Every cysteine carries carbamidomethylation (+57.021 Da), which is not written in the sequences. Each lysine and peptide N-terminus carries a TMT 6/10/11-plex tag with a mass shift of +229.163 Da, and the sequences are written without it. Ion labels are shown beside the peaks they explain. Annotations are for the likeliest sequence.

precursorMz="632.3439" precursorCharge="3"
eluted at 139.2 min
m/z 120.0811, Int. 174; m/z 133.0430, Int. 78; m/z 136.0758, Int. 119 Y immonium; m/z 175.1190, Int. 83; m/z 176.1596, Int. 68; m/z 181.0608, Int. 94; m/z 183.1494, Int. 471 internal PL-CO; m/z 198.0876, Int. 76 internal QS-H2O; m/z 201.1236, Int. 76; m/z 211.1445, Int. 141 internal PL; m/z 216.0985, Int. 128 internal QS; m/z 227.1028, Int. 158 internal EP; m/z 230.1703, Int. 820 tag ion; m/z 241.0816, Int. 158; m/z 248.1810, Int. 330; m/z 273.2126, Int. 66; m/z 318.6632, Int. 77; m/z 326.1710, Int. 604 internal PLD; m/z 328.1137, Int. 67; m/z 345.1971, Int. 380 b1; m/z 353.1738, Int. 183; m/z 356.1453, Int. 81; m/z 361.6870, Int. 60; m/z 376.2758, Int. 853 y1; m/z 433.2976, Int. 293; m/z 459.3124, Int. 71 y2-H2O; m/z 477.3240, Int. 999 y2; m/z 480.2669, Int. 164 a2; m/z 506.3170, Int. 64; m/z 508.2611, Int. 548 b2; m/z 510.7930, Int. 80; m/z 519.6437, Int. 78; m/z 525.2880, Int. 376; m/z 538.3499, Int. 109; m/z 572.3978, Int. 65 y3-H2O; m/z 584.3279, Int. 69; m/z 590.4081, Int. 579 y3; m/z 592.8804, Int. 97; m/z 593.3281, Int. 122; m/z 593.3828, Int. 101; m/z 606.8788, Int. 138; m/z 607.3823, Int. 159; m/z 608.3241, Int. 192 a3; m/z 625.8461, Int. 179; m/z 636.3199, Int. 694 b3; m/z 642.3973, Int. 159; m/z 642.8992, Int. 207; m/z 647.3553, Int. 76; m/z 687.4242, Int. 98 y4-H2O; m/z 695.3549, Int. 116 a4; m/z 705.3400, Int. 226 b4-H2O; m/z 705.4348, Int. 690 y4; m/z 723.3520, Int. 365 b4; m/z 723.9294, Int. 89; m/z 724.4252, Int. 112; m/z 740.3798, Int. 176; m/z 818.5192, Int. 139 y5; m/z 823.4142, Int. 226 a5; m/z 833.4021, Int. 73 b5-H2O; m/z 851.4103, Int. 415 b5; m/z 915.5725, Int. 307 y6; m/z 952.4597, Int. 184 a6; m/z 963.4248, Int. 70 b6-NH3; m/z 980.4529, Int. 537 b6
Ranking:
1. DYQSQEPLDLTK: 99%
Theoretical neutral mass: 1894.0090 Da | Error: +0.5 ppm | Explained intensity: 71% | Backbone bonds with an ion: 11 of 11 | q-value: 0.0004 | From protein: Cordon-bleu protein-like 1 (COBLL1, Q53SF7) | Species: Homo sapiens

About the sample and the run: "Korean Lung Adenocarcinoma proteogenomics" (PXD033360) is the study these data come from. Sample origin: Homo sapiens. Experimental condition: material: lung tissue; clinical group: never-smoker lung adenocarcinoma without EGFR or ALK alteration; extract: tryptic peptides, high-pH reversed-phase fraction, global proteome; fraction: 1. The digest was prepared with trypsin. Data were collected with HCD fragmentation on Q Exactive.